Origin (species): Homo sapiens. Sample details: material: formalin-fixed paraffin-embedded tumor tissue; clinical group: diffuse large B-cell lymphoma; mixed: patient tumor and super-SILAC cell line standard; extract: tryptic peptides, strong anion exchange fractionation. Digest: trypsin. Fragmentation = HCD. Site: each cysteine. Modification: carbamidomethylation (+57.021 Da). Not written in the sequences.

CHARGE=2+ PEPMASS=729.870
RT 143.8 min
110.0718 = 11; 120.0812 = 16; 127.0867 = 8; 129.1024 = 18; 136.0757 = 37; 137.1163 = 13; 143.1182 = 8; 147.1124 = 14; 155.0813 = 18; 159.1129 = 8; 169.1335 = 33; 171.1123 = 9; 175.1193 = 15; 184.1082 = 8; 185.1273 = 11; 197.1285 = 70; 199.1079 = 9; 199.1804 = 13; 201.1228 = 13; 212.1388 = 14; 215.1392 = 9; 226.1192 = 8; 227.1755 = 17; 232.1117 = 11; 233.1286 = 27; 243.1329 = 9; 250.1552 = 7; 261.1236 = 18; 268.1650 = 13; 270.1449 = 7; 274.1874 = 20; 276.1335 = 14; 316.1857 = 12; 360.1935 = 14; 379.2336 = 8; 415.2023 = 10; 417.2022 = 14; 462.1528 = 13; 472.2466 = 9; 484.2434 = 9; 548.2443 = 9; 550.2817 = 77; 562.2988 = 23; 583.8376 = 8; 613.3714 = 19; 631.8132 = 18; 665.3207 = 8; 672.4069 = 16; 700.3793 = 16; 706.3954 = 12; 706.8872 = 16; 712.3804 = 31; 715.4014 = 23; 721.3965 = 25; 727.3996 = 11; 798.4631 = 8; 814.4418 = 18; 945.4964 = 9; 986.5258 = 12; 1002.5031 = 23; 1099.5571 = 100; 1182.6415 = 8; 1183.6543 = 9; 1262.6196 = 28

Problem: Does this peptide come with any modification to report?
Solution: No, none.

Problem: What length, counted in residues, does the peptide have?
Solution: Number of residues: 13.

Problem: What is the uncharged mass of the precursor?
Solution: 1457.725 Da, obtained as 2 × (m/z − 1.00728).

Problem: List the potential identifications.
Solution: {"VPYPGMSNPEVIR": "90%"}

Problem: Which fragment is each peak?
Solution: 175.12 (y_1) | 613.37 (y_5) | 814.44 (y_7) | 1002.50 (y_9) | 1099.56 (y_10) | 550.28 (y_10(2+)) | 1262.62 (y_11) | 631.81 (y_11(2+)) | 197.13 (b_2) | 360.19 (b_3) | 169.13 (a_2) | 127.09 (internal PG-CO) | 155.08 (internal PG) | 233.13 (internal PY-CO) | 261.12 (internal PY) | 136.08 (imm(Y))

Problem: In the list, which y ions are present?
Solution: y1, y5, y7, y9, y10 and y11.